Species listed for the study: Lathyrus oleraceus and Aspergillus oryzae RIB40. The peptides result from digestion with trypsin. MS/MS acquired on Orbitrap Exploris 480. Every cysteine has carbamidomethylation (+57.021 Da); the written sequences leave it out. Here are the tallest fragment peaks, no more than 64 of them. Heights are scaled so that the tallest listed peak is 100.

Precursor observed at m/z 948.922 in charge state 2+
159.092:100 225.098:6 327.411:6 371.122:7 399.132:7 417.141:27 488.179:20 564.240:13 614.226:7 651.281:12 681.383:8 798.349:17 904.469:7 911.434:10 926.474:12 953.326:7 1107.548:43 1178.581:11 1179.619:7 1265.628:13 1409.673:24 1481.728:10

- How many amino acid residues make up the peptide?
  It contains 18 residues.

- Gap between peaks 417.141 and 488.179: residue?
  Taking the difference yields 71.038, in agreement with alanine (A), residue mass 71.037.

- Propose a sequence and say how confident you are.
  1) DDWAGSSAPVIFSHSSAY, probability 99%

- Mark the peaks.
  159.09 [imm. W], 1107.55 [y10+], 417.14 [b3+], 1409.67 [y14+], 488.18 [b4+], 798.35 [y7+], 564.24 [y5+], 1265.63 [y12+], 651.28 [y6+], 1178.58 [y11+], 911.43 [y8+], 614.23 [b6-H2O+], 399.13 [b3-H2O+], 225.10 [internal SH]